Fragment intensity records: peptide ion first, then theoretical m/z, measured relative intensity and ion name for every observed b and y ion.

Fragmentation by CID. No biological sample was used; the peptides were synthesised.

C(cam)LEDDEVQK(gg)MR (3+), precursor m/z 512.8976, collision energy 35
175.119  5 y1
274.122  6 b2
274.652  6 y3(2+)
306.159  18 y2
338.682  12 y4(2+)
388.216  32 y5(2+)
403.165  5 b3
452.737  7 y6(2+)
518.192  2 b4
548.297  30 y3
567.764  9 y8(2+)
616.267  7 b9(2+)
632.285  37 y9(2+)
633.218  10 b5
676.356  43 y4
681.787  3 b10(2+)
688.827  100 y10(2+)
762.261  31 b6
775.424  2 y5
861.329  5 b7
989.388  1 b8

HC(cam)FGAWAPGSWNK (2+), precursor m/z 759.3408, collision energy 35
261.156  5 y2
298.097  22 b2
445.165  5 b3
447.235  5 y3
502.187  6 b4
534.267  3 y4
573.224  21 b5
591.289  8 y5
629.267  2 b11(2+)
686.288  4 b12(2+)
688.341  100 y6
690.811  13 y12(2+)
830.340  73 b7
927.393  4 b8
945.458  26 y8
984.414  3 b9
1016.495  6 y9
1071.447  10 b10
1073.516  32 y10
1220.585  66 y11
1257.526  5 b11
1371.569  5 b12
1380.615  19 y12

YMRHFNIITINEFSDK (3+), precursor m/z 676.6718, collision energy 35
262.140  2 y2
349.172  4 y3
368.173  2 b5(2+)
425.195  35 b6(2+)
426.709  1 y7(2+)
451.212  2 b3
477.232  2 y8(2+)
481.737  100 b7(2+)
496.240  9 y4
533.774  6 y9(2+)
538.279  54 b8(2+)
588.271  21 b4
590.316  2 y10(2+)
625.283  5 y5
645.345  7 b10(2+)
702.366  3 b11(2+)
720.872  2 y12(2+)
735.340  4 b5
739.326  25 y6
766.888  12 b12(2+)
789.402  2 y13(2+)
840.422  7 b13(2+)
849.382  7 b6
852.410  21 y7
867.452  3 y14(2+)
883.938  5 b14(2+)
932.972  2 y15(2+)
941.451  5 b15(2+)
953.457  82 y8
962.466  7 b7
1066.542  30 y9
1075.551  5 b8
1176.598  1 b9
1179.626  3 y10
1293.668  1 y11

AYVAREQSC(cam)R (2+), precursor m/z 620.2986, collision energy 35
175.119  9 y1
235.108  71 b2
334.176  23 b3
335.150  22 y2
340.145  3 y5(2+)
405.213  19 b4
409.711  8 b7(2+)
418.196  14 y6(2+)
422.182  29 y3
453.714  19 y7(2+)
503.248  25 y8(2+)
533.243  25 b9(2+)
550.240  100 y4
561.314  43 b5
584.780  24 y9(2+)
679.283  75 y5
690.357  61 b6
818.416  85 b7
835.384  4 y6
905.448  27 b8
906.421  6 y7
1005.489  4 y8
1065.478  44 b9

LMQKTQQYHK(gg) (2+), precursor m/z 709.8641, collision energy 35
261.156  58 y1
301.670  8 b5(2+)
365.699  12 b6(2+)
373.190  13 b3
398.215  65 y2
459.725  6 y6(2+)
501.285  9 b4
523.773  29 y7(2+)
561.278  72 y3
579.790  61 b9(2+)
587.802  67 y8(2+)
602.333  20 b5
653.322  76 y9(2+)
689.337  34 y4
730.392  11 b6
817.395  7 y5
858.450  18 b7
918.443  100 y6
1021.514  16 b8
1046.538  52 y7
1158.572  61 b9
1174.596  5 y8

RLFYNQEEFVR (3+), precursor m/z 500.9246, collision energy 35
175.119  11 y1
211.132  2 y3(2+)
270.192  8 b2
274.187  11 y2
275.653  5 y4(2+)
290.666  2 b4(2+)
340.174  13 y5(2+)
347.687  19 b5(2+)
404.203  22 y6(2+)
411.716  73 b6(2+)
417.261  33 b3
421.256  57 y3
461.225  11 y7(2+)
476.238  100 b7(2+)
540.759  24 b8(2+)
542.757  6 y8(2+)
550.298  94 y4
580.324  28 b4
614.293  13 b9(2+)
616.291  7 y9(2+)
663.828  12 b10(2+)
672.833  2 y10(2+)
679.341  58 y5
694.367  24 b5
807.400  5 y6
822.426  11 b6
951.468  2 b7

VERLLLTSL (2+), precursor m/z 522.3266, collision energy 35
219.134  50 y2
229.118  9 b2
320.182  49 y3
362.739  1 b6(2+)
385.219  12 b3
413.263  12 b7(2+)
433.266  48 y4
456.779  74 b8(2+)
472.792  8 y8(2+)
498.303  15 b4
546.350  7 y5
611.388  65 b5
659.434  7 y6
724.472  100 b6
815.535  8 y7
825.519  95 b7
912.551  27 b8
944.578  2 y8

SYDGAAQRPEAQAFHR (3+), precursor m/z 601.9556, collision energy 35
251.103  5 b2
366.130  3 b3
459.246  2 y3
478.241  2 y8(2+)
494.188  2 b5
530.283  2 y4
538.244  1 b10(2+)
556.291  6 y9(2+)
565.225  2 b6
573.762  6 b11(2+)
620.321  7 y10(2+)
655.839  25 y11(2+)
658.342  1 y5
691.358  8 y12(2+)
719.869  23 y13(2+)
777.382  100 y14(2+)
815.374  1 b15(2+)
955.474  1 y8

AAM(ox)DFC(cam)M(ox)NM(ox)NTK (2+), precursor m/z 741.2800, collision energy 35
248.160  6 y2
290.117  3 b3
362.203  17 y3
405.144  17 b4
509.239  17 y4
539.212  3 y8(2+)
552.212  28 b5
596.725  3 y9(2+)
623.282  28 y5
670.243  100 y10(2+)
705.761  14 y11(2+)
712.243  17 b6
770.317  25 y6
859.278  14 b7
930.348  86 y7
973.321  8 b8
1077.416  33 y8
1120.357  14 b9
1192.443  44 y9
1234.400  11 b10
1335.447  19 b11

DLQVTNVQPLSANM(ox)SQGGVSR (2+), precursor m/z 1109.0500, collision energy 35
357.177  2 b3
418.241  1 y4
456.245  4 b4
475.262  6 y5
557.293  3 b5
603.321  2 y6
671.336  3 b6
690.353  6 y7
770.404  31 b7
837.388  4 y8
881.431  20 y17(2+)
898.463  16 b8
930.965  5 y18(2+)
951.431  16 y9
995.516  7 b9
1022.468  12 y10
1195.632  3 b11
1222.584  2 y12
1266.669  4 b12
1319.637  100 y13
1380.712  1 b13
1447.696  36 y14
1527.747  2 b14
1546.764  6 y15
1660.807  6 y16
1742.838  2 b16
1761.855  5 y17
1955.949  2 b19

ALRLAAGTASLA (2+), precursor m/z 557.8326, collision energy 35
203.139  4 y2
290.171  2 y3
341.230  2 b3
361.208  2 y4
413.251  9 b9(2+)
454.314  7 b4
456.767  24 b10(2+)
513.309  100 b11(2+)
519.277  9 y6
522.314  2 y11(2+)
525.351  11 b5
590.314  7 y7
596.388  11 b6
653.409  4 b7
661.352  4 y8
754.457  9 b8
774.436  2 y9
825.494  15 b9
912.526  26 b10

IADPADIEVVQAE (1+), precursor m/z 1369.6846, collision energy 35
397.208  2 b4
583.272  2 b6
674.336  3 y6
696.356  10 b7
787.420  3 y7
825.399  14 b8
924.467  50 b9
1023.536  77 b10
1070.536  14 y10
1151.594  53 b11
1185.563  4 y11
1222.631  100 b12

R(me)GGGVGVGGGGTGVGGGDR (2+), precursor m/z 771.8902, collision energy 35
228.146  1 b2
285.167  1 b3
290.146  2 y2
342.188  3 b4
347.167  1 y3
356.198  1 b9(2+)
384.709  2 b10(2+)
404.189  5 y4
413.220  6 b11(2+)
441.257  5 b5
445.210  2 y11(2+)
461.210  10 y5
473.720  3 y12(2+)
492.254  2 b13(2+)
498.278  8 b6
523.255  1 y13(2+)
541.789  3 b14(2+)
560.279  4 y6
570.299  7 b15(2+)
597.347  16 b7
598.810  3 b16(2+)
601.300  8 y15(2+)
617.300  11 y7
627.321  4 b17(2+)
629.810  2 y16(2+)
654.368  6 b8
658.321  5 y17(2+)
684.834  3 b18(2+)
686.832  13 y18(2+)
711.390  11 b9
718.348  5 y8
825.433  10 b11
832.391  9 y10
889.412  10 y11
926.480  14 b12
946.434  35 y12
983.502  11 b13
1045.502  5 y13
1082.570  37 b14
1102.524  16 y14
1139.592  13 b15
1196.613  8 b16
1201.592  2 y15
1253.635  3 b17
1258.613  2 y16
1315.635  11 y17
1368.661  100 b18
1372.656  22 y18

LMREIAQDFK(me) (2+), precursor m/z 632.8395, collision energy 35
308.197  55 y2
530.276  1 b4
576.298  2 y9(2+)
622.320  2 y5
735.404  1 y6
842.455  1 b7
864.446  2 y7
957.482  100 b8
1104.551  3 b9